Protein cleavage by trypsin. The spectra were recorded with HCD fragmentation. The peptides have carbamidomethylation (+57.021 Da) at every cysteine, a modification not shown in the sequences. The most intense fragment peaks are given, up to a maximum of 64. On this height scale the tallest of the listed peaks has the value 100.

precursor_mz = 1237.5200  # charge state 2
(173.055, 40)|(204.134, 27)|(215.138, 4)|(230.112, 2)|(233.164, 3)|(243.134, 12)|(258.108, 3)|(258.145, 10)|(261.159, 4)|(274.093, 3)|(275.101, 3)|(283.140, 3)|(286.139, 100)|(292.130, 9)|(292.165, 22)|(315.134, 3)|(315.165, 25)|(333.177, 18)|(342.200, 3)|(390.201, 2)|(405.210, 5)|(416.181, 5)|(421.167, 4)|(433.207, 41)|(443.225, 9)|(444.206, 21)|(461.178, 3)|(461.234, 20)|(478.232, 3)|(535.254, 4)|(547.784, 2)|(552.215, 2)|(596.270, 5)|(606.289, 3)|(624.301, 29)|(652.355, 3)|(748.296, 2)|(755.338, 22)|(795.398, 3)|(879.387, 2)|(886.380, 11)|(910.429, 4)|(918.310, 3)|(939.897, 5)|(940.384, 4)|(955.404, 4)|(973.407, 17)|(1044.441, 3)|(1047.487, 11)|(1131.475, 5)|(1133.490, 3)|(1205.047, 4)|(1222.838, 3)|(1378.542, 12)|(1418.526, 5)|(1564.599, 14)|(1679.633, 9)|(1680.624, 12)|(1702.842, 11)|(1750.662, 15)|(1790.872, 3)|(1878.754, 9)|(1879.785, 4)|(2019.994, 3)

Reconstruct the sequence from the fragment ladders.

Neutral precursor mass: 2473.025 Da, from m/z 1237.5200 at charge 2+.

y ions in order from the C-terminus, measured from water plus a proton (19.018):
y2 204.134: +185.116 = a gap that could be G + K
y3 333.177: +129.043 = E
y4 461.234: +128.057 = Q
y5 624.301: +163.067 = Y
y6 755.338: +131.037 = M
y7 886.380: +131.042 = M
y8 973.407: +87.027 = S
y9 1044.441: +71.034 = A
y10 1131.475: +87.034 = S
y12 1378.542: +247.067 = a gap that could be C(+57.02) + S
y14 1564.599: +186.057 = a gap that could be A + D, or E + G
y15 1679.633: +115.034 = D
y16 1750.662: +71.029 = A
y17 1878.754: +128.092 = K
MH+ minus the last y ion: 595.28 = a gap, left open

The b series goes from the N-terminus, and its starting value is a proton (1.007):
b? 173.055: +172.048 = a gap that could be D + G
b? 286.139: +113.084 = L/I
b? 433.207: +147.068 = F
b? 596.270: +163.063 = Y
b? 795.398: +199.128 = a gap that could be A + K
b? 910.429: +115.031 = D

The steps fix [172.048]LFYKAD[186.057][247.067]SASMMYQE[185.116], where a mass stands for residues that they leave open. Leu and Ile weigh the same, so both are written L.

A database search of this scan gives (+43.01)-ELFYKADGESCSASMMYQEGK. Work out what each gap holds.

The gap of 172.048 is (+43.01)-E, calculated 172.048.
The gap of 186.057 is GE, calculated 186.064.
The gap of 247.067 is SC(+57.02), calculated 247.063.
The gap of 185.116 is GK, calculated 185.116.
Its calculated mass is 2473.024 Da, and the precursor gives 2473.025.

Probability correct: 99%
Explained peaks: 173.055 [b1], 204.134 [y2], 230.112 [internal QE-CO], 233.164 [internal LF-CO], 258.108 [internal QE], 258.145 [a2], 261.159 [internal LF], 286.139 [b2], 292.130 [internal YQ], 292.165 [internal YK], 315.165 [y3-H2O], 333.177 [y3], 405.210 [a3], 421.167 [internal YQE], 433.207 [b3], 443.225 [y4-H2O], 444.206 [y4-NH3], 461.234 [y4], 478.232 [internal YKAD], 552.215 [internal MYQE], 596.270 [b4], 606.289 [y5-H2O], 624.301 [y5], 755.338 [y6], 795.398 [b6], 886.380 [y7], 910.429 [b7], 939.897 [y17 2+], 955.404 [y8-H2O], 973.407 [y8], 1044.441 [y9], 1131.475 [y10], 1378.542 [y12], 1564.599 [y14], 1679.633 [y15], 1680.624 [y15 isotope], 1750.662 [y16], 1878.754 [y17]